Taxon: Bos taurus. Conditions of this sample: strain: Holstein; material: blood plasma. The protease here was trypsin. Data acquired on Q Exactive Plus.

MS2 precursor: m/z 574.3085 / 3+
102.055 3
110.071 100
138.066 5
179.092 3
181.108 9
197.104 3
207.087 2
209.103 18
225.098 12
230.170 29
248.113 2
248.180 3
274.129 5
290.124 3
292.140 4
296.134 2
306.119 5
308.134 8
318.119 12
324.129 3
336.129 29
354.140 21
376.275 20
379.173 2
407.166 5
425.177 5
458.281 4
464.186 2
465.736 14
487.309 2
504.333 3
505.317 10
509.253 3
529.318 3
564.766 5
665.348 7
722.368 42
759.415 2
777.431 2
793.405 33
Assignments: 230.170: whole tag, 376.275: y1, 458.281: b1, 529.318: b2, 102.055: imm E, 504.333: y2, 487.309: y2-NH3, 777.431: y5, 759.415: b4
ID: (+229.16)-K(+100.02)ATEGQGSEQK(+229.16)
Confidence: 0.40
Observed mass: 1719.904 Da